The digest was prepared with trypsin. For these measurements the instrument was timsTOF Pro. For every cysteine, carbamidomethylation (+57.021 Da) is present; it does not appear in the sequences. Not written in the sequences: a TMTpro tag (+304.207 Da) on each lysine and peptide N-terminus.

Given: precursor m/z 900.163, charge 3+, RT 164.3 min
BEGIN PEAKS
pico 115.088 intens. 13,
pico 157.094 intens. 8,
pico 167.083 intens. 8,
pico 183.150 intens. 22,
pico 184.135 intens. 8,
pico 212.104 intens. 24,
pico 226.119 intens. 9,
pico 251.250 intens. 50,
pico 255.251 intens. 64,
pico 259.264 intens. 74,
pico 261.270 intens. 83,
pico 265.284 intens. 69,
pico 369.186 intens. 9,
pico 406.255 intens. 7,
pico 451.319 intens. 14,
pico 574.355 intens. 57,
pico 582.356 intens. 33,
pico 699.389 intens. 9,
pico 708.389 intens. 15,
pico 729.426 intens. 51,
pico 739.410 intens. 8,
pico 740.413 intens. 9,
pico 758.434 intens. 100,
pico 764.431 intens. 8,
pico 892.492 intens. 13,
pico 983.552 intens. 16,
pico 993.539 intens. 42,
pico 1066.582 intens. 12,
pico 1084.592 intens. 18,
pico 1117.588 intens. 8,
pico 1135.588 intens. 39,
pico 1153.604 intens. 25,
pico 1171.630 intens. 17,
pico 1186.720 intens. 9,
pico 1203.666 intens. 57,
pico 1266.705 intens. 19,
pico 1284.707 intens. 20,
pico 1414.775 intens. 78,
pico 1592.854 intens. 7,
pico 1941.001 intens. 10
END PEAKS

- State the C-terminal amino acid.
  That is lysine (K).

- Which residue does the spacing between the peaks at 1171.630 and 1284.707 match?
  Difference 113.077, in line with leucine or isoleucine (L/I) (residue mass 113.084).

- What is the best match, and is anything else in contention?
  1. TPAPSPQTSLPNPITYFMK, 0.99

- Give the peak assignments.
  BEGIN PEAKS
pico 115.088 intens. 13 n/a,
pico 157.094 intens. 8 n/a,
pico 167.083 intens. 8 n/a,
pico 183.150 intens. 22 n/a,
pico 184.135 intens. 8 n/a,
pico 212.104 intens. 24 int. PN,
pico 226.119 intens. 9 int. PQ,
pico 251.250 intens. 50 n/a,
pico 255.251 intens. 64 n/a,
pico 259.264 intens. 74 n/a,
pico 261.270 intens. 83 n/a,
pico 265.284 intens. 69 n/a,
pico 369.186 intens. 9 n/a,
pico 406.255 intens. 7 b1,
pico 451.319 intens. 14 y1,
pico 574.355 intens. 57 b3,
pico 582.356 intens. 33 y2,
pico 699.389 intens. 9 n/a,
pico 708.389 intens. 15 n/a,
pico 729.426 intens. 51 y3,
pico 739.410 intens. 8 n/a,
pico 740.413 intens. 9 b5-18,
pico 758.434 intens. 100 b5,
pico 764.431 intens. 8 y10^2+,
pico 892.492 intens. 13 y4,
pico 983.552 intens. 16 b7,
pico 993.539 intens. 42 y5,
pico 1066.582 intens. 12 b8-18,
pico 1084.592 intens. 18 b8,
pico 1117.588 intens. 8 n/a,
pico 1135.588 intens. 39 n/a,
pico 1153.604 intens. 25 b9-18,
pico 1171.630 intens. 17 b9,
pico 1186.720 intens. 9 n/a,
pico 1203.666 intens. 57 y7,
pico 1266.705 intens. 19 b10-18,
pico 1284.707 intens. 20 b10,
pico 1414.775 intens. 78 y9,
pico 1592.854 intens. 7 b13,
pico 1941.001 intens. 10 n/a
END PEAKS

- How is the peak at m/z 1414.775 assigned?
  The annotation at m/z 1414.775 is y9, which stands for the last 9 residues (PNPITYFMK), charge 1+.